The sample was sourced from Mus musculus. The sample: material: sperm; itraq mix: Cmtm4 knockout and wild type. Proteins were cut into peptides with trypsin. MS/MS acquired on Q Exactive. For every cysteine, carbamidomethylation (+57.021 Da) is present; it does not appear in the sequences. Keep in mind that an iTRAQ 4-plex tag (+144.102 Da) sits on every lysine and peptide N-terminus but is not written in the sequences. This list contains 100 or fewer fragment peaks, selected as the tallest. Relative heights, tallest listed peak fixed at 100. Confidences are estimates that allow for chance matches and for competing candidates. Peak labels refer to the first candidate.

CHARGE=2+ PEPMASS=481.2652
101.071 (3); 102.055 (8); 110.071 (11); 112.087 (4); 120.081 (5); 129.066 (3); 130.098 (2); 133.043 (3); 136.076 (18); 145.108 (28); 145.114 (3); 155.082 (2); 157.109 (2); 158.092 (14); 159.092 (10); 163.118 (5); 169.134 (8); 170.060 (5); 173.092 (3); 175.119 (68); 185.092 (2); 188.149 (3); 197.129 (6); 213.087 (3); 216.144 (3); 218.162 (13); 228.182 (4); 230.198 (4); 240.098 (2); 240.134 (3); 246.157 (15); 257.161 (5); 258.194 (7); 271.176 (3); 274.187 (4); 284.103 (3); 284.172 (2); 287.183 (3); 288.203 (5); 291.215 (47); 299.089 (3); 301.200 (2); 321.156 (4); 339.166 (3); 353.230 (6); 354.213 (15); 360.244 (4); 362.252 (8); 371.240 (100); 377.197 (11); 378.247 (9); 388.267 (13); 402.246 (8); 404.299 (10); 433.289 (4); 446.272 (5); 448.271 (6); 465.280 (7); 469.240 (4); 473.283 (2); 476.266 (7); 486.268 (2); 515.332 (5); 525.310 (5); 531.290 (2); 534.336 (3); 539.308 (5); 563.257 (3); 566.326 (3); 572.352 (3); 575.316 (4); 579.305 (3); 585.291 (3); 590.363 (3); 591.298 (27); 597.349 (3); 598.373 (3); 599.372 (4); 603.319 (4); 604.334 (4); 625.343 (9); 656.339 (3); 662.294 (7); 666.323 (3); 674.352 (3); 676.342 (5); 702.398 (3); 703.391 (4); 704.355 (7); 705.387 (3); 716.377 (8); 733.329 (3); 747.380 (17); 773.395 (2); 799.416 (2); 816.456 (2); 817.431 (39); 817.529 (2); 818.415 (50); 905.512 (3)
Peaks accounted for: [(175.119, "y1"), (274.187, "y2"), (371.240, "y3"), (486.268, "y4"), (716.377, "y6"), (246.157, "b1"), (377.197, "b2"), (476.266, "b3"), (591.298, "b4"), (157.109, "y1-H2O"), (158.092, "y1-NH3"), (257.161, "y2-NH3"), (353.230, "y3-H2O"), (354.213, "y3-NH3"), (469.240, "y4-NH3"), (218.162, "a1"), (448.271, "a3"), (112.087, "Imm-R-NH3"), (145.108, "whole tag")]
Candidate: TMVDPVR
Assignment confidence: secure, 99%
Backbone bonds with an ion: 6 of 6
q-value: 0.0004
Residues whose order the peaks leave open: none